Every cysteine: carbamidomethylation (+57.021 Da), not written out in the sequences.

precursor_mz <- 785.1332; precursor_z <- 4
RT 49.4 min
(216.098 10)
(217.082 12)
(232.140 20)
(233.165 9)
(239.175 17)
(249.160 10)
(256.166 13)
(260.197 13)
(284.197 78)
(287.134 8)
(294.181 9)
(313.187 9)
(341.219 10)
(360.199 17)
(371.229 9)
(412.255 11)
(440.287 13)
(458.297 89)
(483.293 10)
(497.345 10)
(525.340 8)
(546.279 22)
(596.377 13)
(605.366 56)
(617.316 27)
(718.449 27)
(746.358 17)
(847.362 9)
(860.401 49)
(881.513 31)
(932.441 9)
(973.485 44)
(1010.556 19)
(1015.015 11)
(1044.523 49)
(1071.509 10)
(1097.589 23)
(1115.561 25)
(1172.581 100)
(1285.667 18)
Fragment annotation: 260.197 -> y2 +LK | 458.297 -> y4 +PT | 605.366 -> y5 +F | 718.449 -> y6 +I | 881.513 -> y7 +Y | 1010.556 -> y8 +E | 1097.589 -> y9 +S | 1015.015 -> y17^2+ | 932.441 -> y24^3+ | 256.166 -> b3 +AIA | 847.362 -> b9 | 440.287 -> y4-H2O | 294.181 -> y5-H2O^2+ | 216.098 -> internal-ASG | 287.134 -> internal-ASGA | 371.229 -> internal-LKE
Top candidate: AIASGASECYVADLKEEM[Oxidation]VSEYIFPTLK
Est. probability: 90%
Modifications: oxidation on M18
Precursor mass error: +1.7 ppm
Share of listed intensity explained: 37%
Bond coverage: 11 of 27
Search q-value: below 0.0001
From protein: Argininosuccinate synthase (argG, B6EMN8)
Residues: 56-83
Species: Aliivibrio salmonicida
Residues the ladder does not order: A1-A3, G5-C9, Y10-V11, A12-V19, P25-T26, L27-K28

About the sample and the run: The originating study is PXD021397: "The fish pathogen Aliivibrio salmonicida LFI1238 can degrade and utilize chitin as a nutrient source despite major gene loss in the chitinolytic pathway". Organism(s): Aliivibrio salmonicida LFI1238. Sample conditions: strain: LFI1238; medium: minimal medium with 1% beta-chitin as sole carbon source; time: mid-exponential phase. Proteolysis: trypsin. Tandem mass spectra were obtained on Q Exactive by means of HCD fragmentation.